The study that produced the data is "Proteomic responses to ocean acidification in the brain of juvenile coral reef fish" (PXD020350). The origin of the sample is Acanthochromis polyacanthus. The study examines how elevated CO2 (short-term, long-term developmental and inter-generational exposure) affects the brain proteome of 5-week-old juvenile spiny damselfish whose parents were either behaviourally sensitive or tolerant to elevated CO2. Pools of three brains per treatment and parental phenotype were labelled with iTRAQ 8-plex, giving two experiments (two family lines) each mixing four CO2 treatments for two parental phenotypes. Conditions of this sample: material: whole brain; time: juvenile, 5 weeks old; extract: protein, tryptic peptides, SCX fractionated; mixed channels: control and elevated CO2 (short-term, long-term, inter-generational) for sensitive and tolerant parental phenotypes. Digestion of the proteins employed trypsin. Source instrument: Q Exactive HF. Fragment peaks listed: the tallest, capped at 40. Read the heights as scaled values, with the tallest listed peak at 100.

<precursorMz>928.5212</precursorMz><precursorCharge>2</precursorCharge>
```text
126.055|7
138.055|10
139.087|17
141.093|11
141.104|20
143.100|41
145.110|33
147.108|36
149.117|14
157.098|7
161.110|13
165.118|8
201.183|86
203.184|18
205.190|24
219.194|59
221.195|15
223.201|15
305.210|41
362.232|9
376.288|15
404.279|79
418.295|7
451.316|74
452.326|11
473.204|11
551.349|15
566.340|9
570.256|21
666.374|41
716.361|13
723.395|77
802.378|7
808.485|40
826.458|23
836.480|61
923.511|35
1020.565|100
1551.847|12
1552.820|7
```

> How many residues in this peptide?
11 residues in total.

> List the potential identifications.
1. (itraq8)-VFDGIPPPYDK(itraq8) (very high, 99%)

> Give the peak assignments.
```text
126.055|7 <?>
138.055|10 <?>
139.087|17 <?>
141.093|11 <?>
141.104|20 <?>
143.100|41 <?>
145.110|33 <?>
147.108|36 <?>
149.117|14 <?>
157.098|7 <?>
161.110|13 <?>
165.118|8 <?>
201.183|86 <?>
203.184|18 <?>
205.190|24 <?>
219.194|59 <?>
221.195|15 <?>
223.201|15 <?>
305.210|41 <intact tag>
362.232|9 <?>
376.288|15 <a1>
404.279|79 <b1>
418.295|7 <?>
451.316|74 <y1>
452.326|11 <?>
473.204|11 <internal-PPYD>
551.349|15 <b2>
566.340|9 <y2>
570.256|21 <internal-PPPYD>
666.374|41 <b3>
716.361|13 <?>
723.395|77 <b4>
802.378|7 <?>
808.485|40 <a5>
826.458|23 <y4>
836.480|61 <b5>
923.511|35 <y5>
1020.565|100 <y6>
1551.847|12 <?>
1552.820|7 <?>
```